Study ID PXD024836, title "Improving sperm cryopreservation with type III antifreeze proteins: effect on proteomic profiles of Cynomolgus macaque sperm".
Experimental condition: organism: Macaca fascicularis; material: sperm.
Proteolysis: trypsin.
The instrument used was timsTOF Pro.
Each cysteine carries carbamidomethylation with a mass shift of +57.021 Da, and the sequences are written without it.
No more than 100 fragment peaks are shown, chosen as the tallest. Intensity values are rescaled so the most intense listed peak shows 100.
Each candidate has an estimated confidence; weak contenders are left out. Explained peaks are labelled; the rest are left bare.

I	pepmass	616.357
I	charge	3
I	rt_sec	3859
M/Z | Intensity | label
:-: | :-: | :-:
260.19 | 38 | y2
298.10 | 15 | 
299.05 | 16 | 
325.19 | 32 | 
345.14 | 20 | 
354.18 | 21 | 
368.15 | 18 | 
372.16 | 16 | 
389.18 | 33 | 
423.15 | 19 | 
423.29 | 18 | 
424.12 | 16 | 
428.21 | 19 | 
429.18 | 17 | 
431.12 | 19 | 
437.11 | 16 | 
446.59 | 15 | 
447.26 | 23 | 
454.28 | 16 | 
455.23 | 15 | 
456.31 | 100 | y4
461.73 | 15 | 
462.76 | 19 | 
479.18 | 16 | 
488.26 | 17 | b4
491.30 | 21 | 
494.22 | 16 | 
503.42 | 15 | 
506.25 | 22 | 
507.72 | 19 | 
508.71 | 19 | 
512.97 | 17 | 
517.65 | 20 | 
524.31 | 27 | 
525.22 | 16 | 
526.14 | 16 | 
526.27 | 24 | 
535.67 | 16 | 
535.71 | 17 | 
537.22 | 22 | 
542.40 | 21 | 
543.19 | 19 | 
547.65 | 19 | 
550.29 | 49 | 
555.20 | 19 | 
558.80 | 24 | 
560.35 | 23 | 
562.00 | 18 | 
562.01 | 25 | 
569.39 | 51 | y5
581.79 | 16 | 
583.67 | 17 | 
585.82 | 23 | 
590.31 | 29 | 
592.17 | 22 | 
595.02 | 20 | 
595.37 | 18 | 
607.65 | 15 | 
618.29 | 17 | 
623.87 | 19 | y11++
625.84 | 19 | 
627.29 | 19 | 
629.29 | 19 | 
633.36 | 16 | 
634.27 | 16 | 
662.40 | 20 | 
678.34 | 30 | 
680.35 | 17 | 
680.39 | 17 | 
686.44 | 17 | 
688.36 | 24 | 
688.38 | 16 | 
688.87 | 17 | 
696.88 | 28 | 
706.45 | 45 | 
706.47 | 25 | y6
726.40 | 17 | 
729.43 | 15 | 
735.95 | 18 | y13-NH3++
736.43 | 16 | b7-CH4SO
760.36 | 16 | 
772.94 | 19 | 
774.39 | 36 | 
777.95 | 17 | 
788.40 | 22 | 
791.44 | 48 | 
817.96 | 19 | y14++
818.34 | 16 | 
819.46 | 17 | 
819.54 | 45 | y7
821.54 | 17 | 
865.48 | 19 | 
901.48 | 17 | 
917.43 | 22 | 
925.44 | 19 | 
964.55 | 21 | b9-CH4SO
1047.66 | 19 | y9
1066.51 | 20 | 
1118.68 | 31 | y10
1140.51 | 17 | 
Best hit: VLM(ox)QLQADILHIPVIK (confidence 0.90)
Modifications: oxidation on M3 | Theoretical neutral mass: 1846.0750 Da | Matched intensity: 19% | Precursor neutral mass: 1846.049 Da